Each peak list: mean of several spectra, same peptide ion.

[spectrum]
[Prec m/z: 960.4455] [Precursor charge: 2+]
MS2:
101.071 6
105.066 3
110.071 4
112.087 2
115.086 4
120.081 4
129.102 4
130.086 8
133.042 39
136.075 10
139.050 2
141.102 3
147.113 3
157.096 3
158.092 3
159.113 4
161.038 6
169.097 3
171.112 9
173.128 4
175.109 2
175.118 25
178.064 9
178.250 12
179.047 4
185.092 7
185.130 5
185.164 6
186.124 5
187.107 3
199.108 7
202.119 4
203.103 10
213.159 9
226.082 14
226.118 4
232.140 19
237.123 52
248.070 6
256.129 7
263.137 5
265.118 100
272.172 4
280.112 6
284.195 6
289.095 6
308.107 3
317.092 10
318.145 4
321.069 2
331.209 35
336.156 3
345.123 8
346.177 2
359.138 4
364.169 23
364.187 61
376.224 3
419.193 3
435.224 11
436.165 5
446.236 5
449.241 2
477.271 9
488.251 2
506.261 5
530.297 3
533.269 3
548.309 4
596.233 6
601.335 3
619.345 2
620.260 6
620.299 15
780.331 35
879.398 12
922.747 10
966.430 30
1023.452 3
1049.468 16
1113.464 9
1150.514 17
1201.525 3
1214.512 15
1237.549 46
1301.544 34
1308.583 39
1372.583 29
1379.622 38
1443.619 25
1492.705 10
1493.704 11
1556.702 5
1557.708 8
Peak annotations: 112.087 immonium R-NH3, 129.102 internal VG-CO, 133.042 immonium C(cam), 136.075 immonium Y, 157.096 internal VG, 158.092 y1-NH3, 159.113 internal SV-CO, 169.097 internal SV-H2O, 175.118 y1, 185.130 internal IA, 185.164 internal VI-CO, 187.107 internal SV, 213.159 internal VI, 232.140 y2, 237.123 a2, 248.070 internal C[Carbamidomethyl]S, 263.137 internal YV, 265.118 b2, 284.195 internal VIA, 331.209 y3, 346.177 b3-H2O, 364.187 b3, 376.224 internal YVI, 446.236 y4, 477.271 b4, 530.297 b5-H2O, 533.269 y5, 548.309 b5, 601.335 b6-H2O, 619.345 b6, 620.299 y6, 780.331 y7, 879.398 y8, 966.430 y9, 1049.468 y10-CH4SO, 1113.464 y10, 1150.514 y11-CH4SO, 1214.512 y11, 1237.549 y12-CH4SO, 1301.544 y12, 1308.583 y13-CH4SO, 1372.583 y13, 1379.622 y14-CH4SO, 1443.619 y14, 1492.705 y15-CH4SO, 1493.704 y15-CH4SO isotope, 1556.702 y15, 1557.708 y15 isotope
Top hit: TYVIAASTM[Oxidation]SVC[Carbamidomethyl]SSDVGR, near certain
Modified residues: oxidation on M9 and carbamidomethylation on C12 | Formula: C78H130N22O30S2 | Theoretical neutral mass: 1918.8765 Da | Matched intensity: 76% | Residues whose order the peaks leave open: T1-Y2

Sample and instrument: The sample under study is from Homo sapiens. The fragmentation method was HCD.